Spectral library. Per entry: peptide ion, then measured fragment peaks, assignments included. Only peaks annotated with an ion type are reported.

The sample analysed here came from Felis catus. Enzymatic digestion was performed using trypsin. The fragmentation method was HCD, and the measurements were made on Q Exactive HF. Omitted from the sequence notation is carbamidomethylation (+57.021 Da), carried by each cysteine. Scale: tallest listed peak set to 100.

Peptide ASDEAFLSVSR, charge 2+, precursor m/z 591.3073
```
84.0445(2) <immonium E-H2O>
86.0968(100) <immonium L/I>
102.0551(5) <immonium E>
120.0809(9) <immonium F>
131.0814(3) <a2>
158.0919(6) <y1-NH3>
159.0764(3) <b2>
175.1186(20) <y1>
245.1237(2) <y2-NH3>
256.0922(6) <b3-H2O>
316.1104(5) <int DEA>
403.1439(2) <b4>
448.2474(10) <y4>
561.3311(11) <y5>
708.3975(13) <y6>
779.4302(11) <y7>
908.4853(5) <y8>
1023.5101(2) <y9>
```
Match confidence: 90%

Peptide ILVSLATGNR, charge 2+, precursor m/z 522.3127
```
86.0968(100) <immonium L/I>
158.0926(2) <y1-NH3>
173.1279(2) <int SL-CO>
175.1184(15) <y1>
185.1642(6) <int LV-CO>
187.1067(6) <int VS>
199.1801(74) <a2>
201.1226(3) <int SL>
213.1585(3) <int LV>
227.1746(58) <b2>
272.1337(3) <y2-NH3>
282.1806(8) <int LVS-H2O>
300.1902(2) <int LVS>
346.1802(5) <y3>
395.2643(2) <b4-H2O>
430.2069(3) <y4-NH3>
447.2285(10) <y4>
501.2375(3) <y5-NH3>
518.2668(28) <y5>
631.3500(14) <y6>
718.3819(52) <y7>
799.4361(2) <y8-H2O>
817.4517(46) <y8>
930.5352(7) <y9>
```
Match confidence: 99%